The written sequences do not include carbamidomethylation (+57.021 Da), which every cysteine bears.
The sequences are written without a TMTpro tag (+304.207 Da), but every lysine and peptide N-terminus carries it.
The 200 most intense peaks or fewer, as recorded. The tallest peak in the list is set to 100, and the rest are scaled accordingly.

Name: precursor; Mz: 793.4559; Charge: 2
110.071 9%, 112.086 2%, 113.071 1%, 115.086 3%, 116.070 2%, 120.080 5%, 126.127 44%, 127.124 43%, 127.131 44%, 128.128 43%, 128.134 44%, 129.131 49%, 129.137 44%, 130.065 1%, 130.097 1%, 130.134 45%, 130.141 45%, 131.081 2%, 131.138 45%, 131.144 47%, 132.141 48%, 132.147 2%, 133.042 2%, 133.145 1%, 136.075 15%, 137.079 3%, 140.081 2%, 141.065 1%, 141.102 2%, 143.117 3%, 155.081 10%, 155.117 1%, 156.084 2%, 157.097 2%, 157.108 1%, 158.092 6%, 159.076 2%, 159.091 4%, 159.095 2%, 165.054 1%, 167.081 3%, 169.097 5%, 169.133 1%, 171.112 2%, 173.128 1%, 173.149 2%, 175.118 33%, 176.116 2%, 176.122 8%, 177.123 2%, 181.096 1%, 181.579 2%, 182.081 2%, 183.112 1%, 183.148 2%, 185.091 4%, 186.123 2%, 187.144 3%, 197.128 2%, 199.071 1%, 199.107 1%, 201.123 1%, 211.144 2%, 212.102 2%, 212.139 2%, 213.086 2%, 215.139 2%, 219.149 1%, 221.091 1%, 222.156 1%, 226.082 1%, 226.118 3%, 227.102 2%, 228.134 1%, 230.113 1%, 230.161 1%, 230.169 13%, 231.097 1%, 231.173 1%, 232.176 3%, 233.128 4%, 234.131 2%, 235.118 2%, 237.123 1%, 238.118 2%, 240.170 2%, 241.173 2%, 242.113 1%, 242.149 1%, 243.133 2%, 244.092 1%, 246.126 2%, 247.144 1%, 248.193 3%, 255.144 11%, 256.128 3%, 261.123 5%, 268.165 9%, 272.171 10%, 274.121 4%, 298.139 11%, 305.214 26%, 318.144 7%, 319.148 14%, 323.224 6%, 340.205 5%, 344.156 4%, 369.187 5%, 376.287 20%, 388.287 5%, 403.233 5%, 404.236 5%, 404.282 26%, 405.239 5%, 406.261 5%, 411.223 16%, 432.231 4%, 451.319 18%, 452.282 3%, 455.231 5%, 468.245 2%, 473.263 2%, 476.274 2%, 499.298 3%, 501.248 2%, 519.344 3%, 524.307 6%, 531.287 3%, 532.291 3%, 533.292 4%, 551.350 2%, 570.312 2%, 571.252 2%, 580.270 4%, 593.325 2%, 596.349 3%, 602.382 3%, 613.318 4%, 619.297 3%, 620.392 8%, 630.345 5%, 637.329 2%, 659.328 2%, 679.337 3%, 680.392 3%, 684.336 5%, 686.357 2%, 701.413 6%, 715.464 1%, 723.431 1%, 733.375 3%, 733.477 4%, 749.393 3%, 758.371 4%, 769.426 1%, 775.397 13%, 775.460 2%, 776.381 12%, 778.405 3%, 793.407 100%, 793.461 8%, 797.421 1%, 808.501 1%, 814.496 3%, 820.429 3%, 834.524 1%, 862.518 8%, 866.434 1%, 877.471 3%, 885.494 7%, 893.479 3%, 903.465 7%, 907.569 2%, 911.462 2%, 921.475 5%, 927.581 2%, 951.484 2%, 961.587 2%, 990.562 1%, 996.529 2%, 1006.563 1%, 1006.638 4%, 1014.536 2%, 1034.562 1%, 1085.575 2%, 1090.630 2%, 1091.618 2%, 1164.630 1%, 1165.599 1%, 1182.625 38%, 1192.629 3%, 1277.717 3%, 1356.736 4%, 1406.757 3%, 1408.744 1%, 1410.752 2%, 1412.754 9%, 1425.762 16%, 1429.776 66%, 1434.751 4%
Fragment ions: 112.086 -> immonium R-NH3, 126.127 -> reporter ion, 127.124 -> reporter ion, 127.131 -> reporter ion, 128.128 -> reporter ion, 128.134 -> reporter ion, 129.131 -> reporter ion, 129.137 -> reporter ion, 130.134 -> reporter ion, 130.141 -> reporter ion, 131.138 -> reporter ion, 131.144 -> reporter ion, 132.141 -> reporter ion, 132.147 -> reporter ion, 133.042 -> immonium C(cam), 133.145 -> reporter ion, 157.108 -> y1-H2O, 158.092 -> y1-NH3, 159.095 -> y1-NH3 isotope, 175.118 -> y1, 176.122 -> y1 isotope, 177.123 -> y1 2nd isotope, 255.144 -> y2-NH3, 272.171 -> y2, 298.139 -> int. PAE, 305.214 -> tag ion, 369.187 -> y3-NH3, 376.287 -> a1, 404.282 -> b1, 411.223 -> int. PAEL, 499.298 -> y4, 501.248 -> int. ICLN, 524.307 -> int. PAELI, 659.328 -> y5, 684.336 -> int. PAELIC, 701.413 -> b4, 814.496 -> b5, 885.494 -> y7, 927.581 -> b6, 996.529 -> y8-H2O, 1014.536 -> y8, 1085.575 -> y9, 1165.599 -> y10-NH3, 1182.625 -> y10
What it could be:
#1 VPAELICLNPR, almost certain, 99%
PTMs: only the fixed ones
Elemental formula: C64[13C]7H121N17[15N]2O19S
Calculated monoisotopic mass: 1584.8982 Da
Share of listed intensity explained: 54%
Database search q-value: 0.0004
Organism: Mus musculus
Neutral mass: 1584.897 Da

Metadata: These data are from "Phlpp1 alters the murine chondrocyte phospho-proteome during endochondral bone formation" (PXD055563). Taxon: Mus musculus. Sample conditions: material: chondrocytes; extract: total protein (unenriched); fraction: 11. The digesting enzyme was trypsin. The data come from Orbitrap Fusion Lumos.